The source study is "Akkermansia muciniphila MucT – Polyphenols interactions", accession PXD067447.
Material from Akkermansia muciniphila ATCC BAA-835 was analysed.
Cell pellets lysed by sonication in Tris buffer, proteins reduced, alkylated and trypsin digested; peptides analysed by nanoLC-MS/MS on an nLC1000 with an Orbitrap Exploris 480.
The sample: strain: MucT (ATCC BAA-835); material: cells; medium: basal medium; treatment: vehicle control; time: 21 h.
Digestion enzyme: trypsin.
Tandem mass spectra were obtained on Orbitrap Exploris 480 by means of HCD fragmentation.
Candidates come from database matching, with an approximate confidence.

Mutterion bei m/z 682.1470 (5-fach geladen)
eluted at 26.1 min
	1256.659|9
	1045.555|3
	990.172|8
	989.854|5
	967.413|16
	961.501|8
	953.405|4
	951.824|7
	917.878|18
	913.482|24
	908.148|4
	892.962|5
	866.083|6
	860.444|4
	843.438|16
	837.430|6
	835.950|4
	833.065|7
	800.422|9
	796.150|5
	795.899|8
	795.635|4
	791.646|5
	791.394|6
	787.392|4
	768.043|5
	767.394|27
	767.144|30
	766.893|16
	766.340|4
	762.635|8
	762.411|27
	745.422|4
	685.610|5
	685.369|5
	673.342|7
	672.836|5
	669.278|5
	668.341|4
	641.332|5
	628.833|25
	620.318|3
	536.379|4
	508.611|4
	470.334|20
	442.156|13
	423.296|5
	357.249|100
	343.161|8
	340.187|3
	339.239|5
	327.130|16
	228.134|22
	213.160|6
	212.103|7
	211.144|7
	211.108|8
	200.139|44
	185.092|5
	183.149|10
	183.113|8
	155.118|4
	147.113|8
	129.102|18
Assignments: [(200.14, "a2+"), (762.41, "y14++"), (767.39, "y20+++"), (628.83, "y11++"), (913.48, "y24+++"), (228.13, "b2+"), (129.10, "y1-H2O+"), (327.13, "int DPN"), (843.44, "y22+++"), (442.16, "int DPND"), (183.15, "int PI-CO"), (1256.66, "y11+"), (800.42, "y21+++"), (211.11, "b2-NH3+"), (961.50, "y17++"), (343.16, "b3+"), (147.11, "y1+"), (212.10, "int PN"), (951.82, "y25+++"), (211.14, "int PI"), (669.28, "b6+"), (685.37, "y12++"), (641.33, "y17+++"), (892.96, "y16++"), (989.85, "y26+++"), (860.44, "y7+"), (508.61, "y14+++"), (835.95, "y15++"), (745.42, "y6+"), (766.34, "b7+"), (620.32, "y11-NH3++"), (1045.56, "y9+"), (340.19, "int PIE")]
What it could be:
#1 NLDPNDPIEVSYKHNFPGLPNGKDNKDQLK: 0.99
Modifications: none | Formula: C150H232N42O49 | Calculated monoisotopic mass: 3405.6953 Da | Precursor error: +1.0 ppm | Cleavages seen: 19 of 29 | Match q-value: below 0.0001 | Protein match: Sulfatase (Amuc_0121, B2ULS2) | Protein's organism: Akkermansia muciniphila | Measured neutral mass: 3405.699 Da | Residues the ladder does not order: N1-L2, S11-K13, P17-G18, P20-N21, G22-K23, N25-L29